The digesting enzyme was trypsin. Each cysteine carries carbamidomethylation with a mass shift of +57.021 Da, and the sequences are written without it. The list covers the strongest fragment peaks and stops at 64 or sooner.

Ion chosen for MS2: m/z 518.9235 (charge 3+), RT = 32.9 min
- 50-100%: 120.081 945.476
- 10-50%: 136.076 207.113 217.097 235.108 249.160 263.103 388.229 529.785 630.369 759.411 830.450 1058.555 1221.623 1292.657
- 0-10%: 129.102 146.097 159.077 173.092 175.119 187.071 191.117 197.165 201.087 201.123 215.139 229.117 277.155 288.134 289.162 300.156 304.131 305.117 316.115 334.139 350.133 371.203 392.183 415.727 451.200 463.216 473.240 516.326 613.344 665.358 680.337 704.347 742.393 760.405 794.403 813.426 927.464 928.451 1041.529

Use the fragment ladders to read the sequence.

At charge 3+, a precursor m/z of 518.9235 gives a neutral mass of 1553.749 Da.

y-ion ladder, read starting at the C-terminus, from H2O plus a proton (19.018):
y1 175.119: +156.101 = R
y2 289.162: +114.043 = N
y3 388.229: +99.067 = V
y4 516.326: +128.097 = K
y5 630.369: +114.043 = N
y6 759.411: +129.042 = E
y7 830.450: +71.039 = A
y8 945.476: +115.026 = D
y9 1058.555: +113.079 = L/I
y10 1221.623: +163.068 = Y
y11 1292.657: +71.034 = A
What remains between the final y ion and the whole peptide (MH+)? 262.10 = a gap that may be D + F, or M + M (this step gives no order)

b series, reading in from the N-terminus, initial value a proton (1.007):
b2 263.103: +262.096 = a gap that may be D + F, or M + M (this step gives no order)
b3 334.139: +71.036 = A

Together the steps give [262.096]AYLDAENKVNR, with each open stretch written as its mass. Mass does not tell L from I, so L stands for either.

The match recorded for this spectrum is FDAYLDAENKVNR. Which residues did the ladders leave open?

- FD: calculated 262.095, observed 262.096
The whole peptide comes to 1553.747 Da, against 1553.749 measured.

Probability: 99%
Fragment annotation: 120.08: imm(F), 136.08: imm(Y), 159.08: int. DA-CO, 173.09: int. AE-CO, 175.12: y1, 187.07: int. DA, 201.09: int. AE, 201.12: int. LD-CO, 229.12: int. LD, 235.11: a2, 249.16: int. YL-CO, 263.10: b2, 277.16: int. YL, 289.16: y2, 300.16: int. LDA, 316.12: int. DAE, 334.14: b3, 350.13: int. DAY, 371.20: y3-NH3, 388.23: y3, 392.18: int. YLD, 415.73: y7 2+, 463.22: int. DAYL, 473.24: y8 2+, 516.33: y4, 529.79: y9 2+, 613.34: y5-NH3, 630.37: y5, 704.35: y12 2+, 759.41: y6, 813.43: y7-NH3, 830.45: y7, 927.46: y8-H2O, 928.45: y8-NH3, 945.48: y8, 1041.53: y9-NH3, 1058.56: y9, 1221.62: y10, 1292.66: y11